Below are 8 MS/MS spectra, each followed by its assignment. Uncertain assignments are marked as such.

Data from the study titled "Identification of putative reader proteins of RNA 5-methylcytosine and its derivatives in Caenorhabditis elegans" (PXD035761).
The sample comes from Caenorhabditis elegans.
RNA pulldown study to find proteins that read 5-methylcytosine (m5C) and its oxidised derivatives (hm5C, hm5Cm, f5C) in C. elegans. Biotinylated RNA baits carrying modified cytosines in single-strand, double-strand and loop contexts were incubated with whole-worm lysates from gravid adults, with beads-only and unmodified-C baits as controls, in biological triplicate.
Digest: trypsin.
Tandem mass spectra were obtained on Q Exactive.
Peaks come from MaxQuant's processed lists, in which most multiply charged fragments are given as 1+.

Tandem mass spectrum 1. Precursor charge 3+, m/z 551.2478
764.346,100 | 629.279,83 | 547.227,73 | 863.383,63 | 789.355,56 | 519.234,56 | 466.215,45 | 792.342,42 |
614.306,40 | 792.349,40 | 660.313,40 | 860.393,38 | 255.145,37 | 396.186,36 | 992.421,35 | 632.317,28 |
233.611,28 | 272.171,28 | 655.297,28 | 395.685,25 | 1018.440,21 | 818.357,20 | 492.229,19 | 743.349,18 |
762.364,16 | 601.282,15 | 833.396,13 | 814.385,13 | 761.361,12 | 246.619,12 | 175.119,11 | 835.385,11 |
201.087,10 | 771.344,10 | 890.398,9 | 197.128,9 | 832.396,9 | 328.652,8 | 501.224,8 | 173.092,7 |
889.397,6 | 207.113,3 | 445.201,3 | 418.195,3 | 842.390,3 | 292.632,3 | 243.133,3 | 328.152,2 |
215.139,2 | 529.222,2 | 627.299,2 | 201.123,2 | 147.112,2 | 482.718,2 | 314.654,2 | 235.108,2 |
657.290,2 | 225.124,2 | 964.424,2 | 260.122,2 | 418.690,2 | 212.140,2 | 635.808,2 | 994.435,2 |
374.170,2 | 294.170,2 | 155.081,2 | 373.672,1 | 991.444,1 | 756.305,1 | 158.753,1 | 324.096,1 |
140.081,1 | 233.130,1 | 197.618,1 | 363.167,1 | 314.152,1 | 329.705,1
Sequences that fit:
  HRGDYYAEIS(+27.99)C(+57.02)PR: 80%
  other: 20%
Fragment ions:
m/z 173.092: int AE-CO
m/z 175.119: y1
m/z 201.087: int AE
m/z 207.113: int YA-CO
m/z 215.139: int EI-CO
m/z 225.124: int EI-H2O
m/z 233.611: b4^2
m/z 235.108: int YA
m/z 243.133: int EI
m/z 255.145: y2-NH3
m/z 272.171: y2
m/z 294.170: b2
m/z 466.215: b4
m/z 529.222: y4-H2O
m/z 547.227: y4
m/z 601.282: a5
m/z 629.279: b5
m/z 660.313: y5
m/z 764.346: a6
m/z 771.344: y6-H2O
m/z 789.355: y6
m/z 792.342: b6
m/z 835.385: a7
m/z 842.390: y7-H2O
m/z 860.393: y7
m/z 863.383: b7
m/z 964.424: a8
m/z 992.421: b8

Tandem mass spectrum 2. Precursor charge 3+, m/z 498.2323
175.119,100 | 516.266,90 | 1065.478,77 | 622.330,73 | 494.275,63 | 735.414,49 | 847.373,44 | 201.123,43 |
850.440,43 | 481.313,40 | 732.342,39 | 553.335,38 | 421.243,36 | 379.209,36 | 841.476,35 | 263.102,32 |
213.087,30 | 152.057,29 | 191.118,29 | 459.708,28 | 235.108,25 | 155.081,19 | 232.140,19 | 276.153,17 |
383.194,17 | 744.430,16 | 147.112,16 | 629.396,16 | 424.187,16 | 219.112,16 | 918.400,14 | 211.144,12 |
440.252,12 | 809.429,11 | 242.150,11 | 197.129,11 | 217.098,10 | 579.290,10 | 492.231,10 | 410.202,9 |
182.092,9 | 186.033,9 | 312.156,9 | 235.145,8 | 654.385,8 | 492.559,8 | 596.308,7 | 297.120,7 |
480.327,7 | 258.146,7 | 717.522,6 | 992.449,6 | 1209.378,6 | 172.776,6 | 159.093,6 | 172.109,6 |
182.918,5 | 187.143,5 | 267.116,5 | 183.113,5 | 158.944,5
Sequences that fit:
  QADIFADSQ(+0.98)HFGR: 98%
Precursor mass error: +0.5 ppm
Backbone bonds with an ion: 8 of 12
From protein: Probable methylcrotonoyl-CoA carboxylase beta chain, mitochondrial (mccc-2, P34385)
Protein positions: 226-238
Residues the ladder does not order: Q1-I4, S8-Q9
Fragment ions:
m/z 172.109: a2
m/z 175.119: y1
m/z 182.092: b2-H2O
m/z 232.140: y2
m/z 297.120: b3-H2O
m/z 379.209: y3
m/z 410.202: b4-H2O
m/z 424.187: y7^2
m/z 459.708: y8^2
m/z 492.231: prec-H2O^3
m/z 492.559: prec-NH3^3
m/z 516.266: y4
m/z 732.342: y6
m/z 847.373: y7
m/z 918.400: y8
m/z 1065.478: y9

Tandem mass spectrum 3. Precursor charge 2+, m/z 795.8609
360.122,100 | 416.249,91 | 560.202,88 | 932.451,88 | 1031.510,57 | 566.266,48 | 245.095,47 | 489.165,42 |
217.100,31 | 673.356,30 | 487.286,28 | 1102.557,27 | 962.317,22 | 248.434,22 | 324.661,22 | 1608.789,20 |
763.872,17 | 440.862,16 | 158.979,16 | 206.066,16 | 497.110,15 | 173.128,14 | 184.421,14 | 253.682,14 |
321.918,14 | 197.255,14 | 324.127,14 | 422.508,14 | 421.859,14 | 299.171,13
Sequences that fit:
  (+26.02)-M(+15.99)ADEAVC(+57.02)VGEAPTAK: 90%
Precursor mass error: +0.4 ppm
Backbone bonds with an ion: 8 of 14
From protein: Propionyl-CoA carboxylase alpha chain, mitochondrial (pcca-1, Q19842)
Protein positions: 91-105
Residues the ladder does not order: M1-A2, C7-V8, G9-E10, P12-K15
Fragment ions:
m/z 217.100: a2
m/z 245.095: b2
m/z 360.122: b3
m/z 416.249: y4
m/z 487.286: y5
m/z 489.165: b4
m/z 560.202: b5
m/z 673.356: y7
m/z 932.451: y9
m/z 1031.510: y10
m/z 1102.557: y11

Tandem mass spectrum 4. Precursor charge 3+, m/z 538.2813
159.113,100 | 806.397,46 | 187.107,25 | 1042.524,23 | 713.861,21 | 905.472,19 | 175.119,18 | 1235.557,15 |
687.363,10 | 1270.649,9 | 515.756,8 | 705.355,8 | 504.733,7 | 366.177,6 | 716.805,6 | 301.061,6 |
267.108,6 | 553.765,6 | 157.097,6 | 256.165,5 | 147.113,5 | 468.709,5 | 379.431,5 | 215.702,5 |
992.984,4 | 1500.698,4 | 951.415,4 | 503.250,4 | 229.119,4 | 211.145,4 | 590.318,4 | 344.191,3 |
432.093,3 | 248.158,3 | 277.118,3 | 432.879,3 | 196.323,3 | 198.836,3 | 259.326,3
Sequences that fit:
  SVGVVEHVTS(+27.99)LTNSR: 75%
  SVGVVEHVTSLTNS(+27.99)R: 10%
  other: 15%
Positional isomers that this scan does not fully resolve.
From protein: Acetyl-CoA carboxylase (pod-2, H2L0M0)
Protein positions: 2053-2067
Fragment ions (best match):
m/z 157.097: int VG
m/z 159.113: a2
m/z 175.119: y1
m/z 187.107: b2
m/z 229.119: int VE
m/z 256.165: int VGV
m/z 267.108: int EH
m/z 366.177: int VEH
m/z 503.250: b10-H2O^2
m/z 590.318: y5
m/z 705.355: y6
m/z 713.861: y13^2
m/z 806.397: y7
m/z 905.472: y8
m/z 1042.524: y9
m/z 1270.649: y11

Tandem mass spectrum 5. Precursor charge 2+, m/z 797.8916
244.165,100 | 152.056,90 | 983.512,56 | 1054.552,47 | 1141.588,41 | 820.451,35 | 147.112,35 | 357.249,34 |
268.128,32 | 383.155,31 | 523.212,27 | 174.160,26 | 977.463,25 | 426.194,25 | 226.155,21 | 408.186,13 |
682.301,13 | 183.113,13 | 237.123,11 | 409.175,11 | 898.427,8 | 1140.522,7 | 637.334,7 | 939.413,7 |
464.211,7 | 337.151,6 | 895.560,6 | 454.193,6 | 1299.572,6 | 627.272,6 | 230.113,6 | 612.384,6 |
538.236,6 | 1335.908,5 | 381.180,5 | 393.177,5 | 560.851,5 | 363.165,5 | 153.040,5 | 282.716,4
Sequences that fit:
  D(-18.01)IGDASAYTQYALPK: 80%
  DIGD(-18.01)ASAYTQYALPK: 10%
  other: 10%
Positional isomers that this scan does not fully resolve.
From protein: Small ribosomal subunit protein eS26 (rps-26, O45499)
Protein positions: 52-66
Fragment ions (best match):
m/z 147.112: y1
m/z 183.113: a2
m/z 226.155: y2-H2O
m/z 230.113: int TQ
m/z 244.165: y2
m/z 268.128: b3
m/z 357.249: y3
m/z 363.165: int QYA
m/z 383.155: b4
m/z 393.177: int YTQ
m/z 426.194: a5
m/z 454.193: b5
m/z 464.211: int AYTQ
m/z 523.212: b6-H2O
m/z 820.451: y7
m/z 983.512: y8
m/z 1054.552: y9
m/z 1141.588: y10

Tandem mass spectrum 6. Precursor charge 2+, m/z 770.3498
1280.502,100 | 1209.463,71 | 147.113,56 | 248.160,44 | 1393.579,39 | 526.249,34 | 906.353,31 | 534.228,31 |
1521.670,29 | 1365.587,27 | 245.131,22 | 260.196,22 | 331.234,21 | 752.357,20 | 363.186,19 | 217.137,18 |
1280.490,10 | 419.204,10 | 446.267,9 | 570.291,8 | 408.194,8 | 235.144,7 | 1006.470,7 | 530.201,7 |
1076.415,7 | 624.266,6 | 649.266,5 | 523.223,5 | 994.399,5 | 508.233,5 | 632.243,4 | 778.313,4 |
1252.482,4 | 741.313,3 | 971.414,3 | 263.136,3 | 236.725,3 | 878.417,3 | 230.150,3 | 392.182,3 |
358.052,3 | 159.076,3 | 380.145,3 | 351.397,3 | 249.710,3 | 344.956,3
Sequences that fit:
  RFDDNEESTN(+0.98)AIK: 99%
Precursor mass error: +0.1 ppm
Backbone bonds with an ion: 7 of 12
From protein: Nop domain-containing protein (nol-58, O45012)
Protein positions: 439-451
Residues the ladder does not order: R1-D3, N5-E7, S8-T9
Fragment ions:
m/z 147.113: y1
m/z 260.196: y2
m/z 331.234: y3
m/z 419.204: b3
m/z 446.267: y4
m/z 534.228: b4
m/z 632.243: b11-NH3^2
m/z 906.353: b7
m/z 1006.470: y9
m/z 1076.415: b9-H2O
m/z 1209.463: b10
m/z 1280.502: b11
m/z 1365.587: y12-H2O
m/z 1393.579: b12

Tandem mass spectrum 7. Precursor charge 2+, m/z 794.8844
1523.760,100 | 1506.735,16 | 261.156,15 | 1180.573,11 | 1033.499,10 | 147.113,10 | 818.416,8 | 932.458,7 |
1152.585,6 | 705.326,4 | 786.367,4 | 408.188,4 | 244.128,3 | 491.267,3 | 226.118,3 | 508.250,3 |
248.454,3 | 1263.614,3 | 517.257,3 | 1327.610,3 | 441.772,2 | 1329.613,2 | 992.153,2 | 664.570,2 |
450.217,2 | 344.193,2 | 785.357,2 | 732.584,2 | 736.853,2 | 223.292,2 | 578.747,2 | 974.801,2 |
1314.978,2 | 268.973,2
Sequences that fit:
  RYEQQLNTFM(+15.99)NK at M+1: 99%
Backbone bonds with an ion: 7 of 11
From protein: Acetyl-CoA carboxylase (pod-2, H2L0M0)
Protein positions: 2148-2159
Residues the ladder does not order: R1-Q5
Fragment ions:
m/z 147.113: y1
m/z 244.128: y2-NH3
m/z 261.156: y2
m/z 344.193: y3-CH4SO
m/z 408.188: y3
m/z 508.250: b8-H2O^2
m/z 517.257: b8^2
m/z 705.326: b5
m/z 818.416: b6
m/z 932.458: b7
m/z 1033.499: b8
m/z 1152.585: a9
m/z 1180.573: b9
m/z 1263.614: b10-CH4SO
m/z 1327.610: b10

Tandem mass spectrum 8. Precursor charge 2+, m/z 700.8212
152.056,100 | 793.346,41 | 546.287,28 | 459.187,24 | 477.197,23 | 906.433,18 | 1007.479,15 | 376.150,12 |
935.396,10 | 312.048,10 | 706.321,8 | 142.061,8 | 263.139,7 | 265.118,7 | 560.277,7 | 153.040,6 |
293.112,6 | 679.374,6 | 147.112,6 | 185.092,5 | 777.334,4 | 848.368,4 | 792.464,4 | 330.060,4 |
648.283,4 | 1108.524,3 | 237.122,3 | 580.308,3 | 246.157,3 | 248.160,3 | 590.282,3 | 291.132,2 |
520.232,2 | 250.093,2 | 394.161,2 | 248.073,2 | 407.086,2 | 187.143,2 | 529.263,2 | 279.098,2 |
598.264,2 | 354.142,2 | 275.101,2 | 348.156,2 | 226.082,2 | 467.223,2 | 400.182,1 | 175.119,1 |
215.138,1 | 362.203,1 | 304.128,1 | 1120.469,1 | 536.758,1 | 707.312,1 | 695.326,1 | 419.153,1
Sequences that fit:
  (+27.99)-TYTTISC(+57.02)PSNTK: 85%
  T(+27.99)YTTISC(+57.02)PSNTK: 5%
Positional isomers that this scan does not fully resolve.
Precursor mass error: -0.8 ppm
Backbone bonds with an ion: 9 of 11
From protein: Uterine Lumin Expressed/locailized (ule-5, Q9XWT3)
Protein positions: 100-111
Residues the ladder does not order: T1-Y2, P8-S9
Fragment ions (best match):
m/z 147.112: y1
m/z 185.092: int PS
m/z 187.143: int TI-CO
m/z 215.138: int TI
m/z 248.160: y2
m/z 265.118: a2
m/z 275.101: b2-H2O
m/z 293.112: b2
m/z 362.203: y3
m/z 376.150: b3-H2O
m/z 394.161: b3
m/z 400.182: int PSNT
m/z 477.197: b4-H2O
m/z 529.263: y5-NH3
m/z 546.287: y5
m/z 590.282: b5-H2O
m/z 695.326: b6
m/z 706.321: y6
m/z 793.346: y7
m/z 906.433: y8
m/z 1007.479: y9
m/z 1108.524: y10